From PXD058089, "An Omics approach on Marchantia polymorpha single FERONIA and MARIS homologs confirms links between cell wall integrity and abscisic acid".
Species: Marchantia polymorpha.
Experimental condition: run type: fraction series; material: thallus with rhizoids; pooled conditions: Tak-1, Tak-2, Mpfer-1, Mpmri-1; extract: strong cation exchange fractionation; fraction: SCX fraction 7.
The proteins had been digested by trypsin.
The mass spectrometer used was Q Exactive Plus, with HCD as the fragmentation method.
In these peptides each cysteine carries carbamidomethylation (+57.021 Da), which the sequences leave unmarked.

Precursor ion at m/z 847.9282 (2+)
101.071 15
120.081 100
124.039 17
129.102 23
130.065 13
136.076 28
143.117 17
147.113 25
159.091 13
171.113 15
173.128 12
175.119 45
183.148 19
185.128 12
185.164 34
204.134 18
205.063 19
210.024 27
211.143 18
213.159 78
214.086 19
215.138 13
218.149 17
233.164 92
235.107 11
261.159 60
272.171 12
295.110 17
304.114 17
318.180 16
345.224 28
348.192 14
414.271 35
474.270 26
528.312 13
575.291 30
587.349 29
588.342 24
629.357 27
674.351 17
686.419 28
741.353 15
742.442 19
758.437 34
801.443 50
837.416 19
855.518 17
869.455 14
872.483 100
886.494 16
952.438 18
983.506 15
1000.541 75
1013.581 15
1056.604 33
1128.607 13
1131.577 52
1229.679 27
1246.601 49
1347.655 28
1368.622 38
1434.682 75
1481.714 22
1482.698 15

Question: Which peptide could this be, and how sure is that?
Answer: LFSTDMQADVIEGLR
Confidence: 99%

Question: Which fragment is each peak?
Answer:
- immonium F, 120.081
- y8, 872.483
- a2, 233.164
- internal-VI, 213.159
- y9, 1000.541
- y13, 1434.682
- b2, 261.159
- y10, 1131.577
- y7, 801.443
- y11, 1246.601
- y1, 175.119
- internal-VI-CO, 185.164
- y5, 587.349
- y6, 686.419
- y12, 1347.655
- y3, 345.224
- y4, 474.270
- internal-GL-CO, 143.117
- internal-STD, 304.114
- y9-NH3, 983.506
- immonium Q, 101.071
- internal-GL, 171.113
- b3, 348.192
- internal-FS, 235.107